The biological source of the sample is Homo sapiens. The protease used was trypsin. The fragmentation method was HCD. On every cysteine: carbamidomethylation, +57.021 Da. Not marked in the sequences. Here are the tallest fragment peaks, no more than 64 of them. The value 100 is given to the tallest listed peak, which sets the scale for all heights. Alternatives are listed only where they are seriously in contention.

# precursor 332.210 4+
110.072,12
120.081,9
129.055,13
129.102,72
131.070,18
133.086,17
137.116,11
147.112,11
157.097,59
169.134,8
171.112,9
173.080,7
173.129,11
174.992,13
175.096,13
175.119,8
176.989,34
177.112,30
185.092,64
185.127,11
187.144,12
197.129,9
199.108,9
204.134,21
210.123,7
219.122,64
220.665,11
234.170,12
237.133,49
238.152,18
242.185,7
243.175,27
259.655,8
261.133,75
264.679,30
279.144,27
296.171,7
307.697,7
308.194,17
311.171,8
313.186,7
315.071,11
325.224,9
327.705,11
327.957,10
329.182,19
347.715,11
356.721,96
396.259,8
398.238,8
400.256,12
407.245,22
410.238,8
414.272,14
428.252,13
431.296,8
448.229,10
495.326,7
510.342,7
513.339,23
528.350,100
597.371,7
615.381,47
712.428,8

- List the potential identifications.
  1) LKATVTPSPVKGK (firm)

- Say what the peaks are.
  528.350: y5+; 356.721: y7++; 129.102: y1-H2O+; 615.381: y6+; 264.679: y5++; 513.339: b5+; 407.245: y8++; 204.134: y2+; 238.152: y7+++; 308.194: y6++; 414.272: b4+; 400.256: internal-KATV; 327.705: precursor-H2O++++; 147.112: y1+; 327.957: precursor-H2O++++ M+1; 325.224: internal-PVK; 398.238: y8-H2O++; 712.428: y7+; 431.296: y4+; 396.259: b4-H2O+; 495.326: b5-H2O+; 307.697: b6++; 242.185: b2+

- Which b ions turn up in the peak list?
  b2, b4, b5 and b6.

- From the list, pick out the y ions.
  y1, y2, y4, y5, y6, y7 and y8.

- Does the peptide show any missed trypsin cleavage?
  2 found, after K2 and K11.

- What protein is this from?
  Nuclear ubiquitous casein and cyclin-dependent kinase substrate 1 (NUCKS1, Q9H1E3), residues 174 to 186.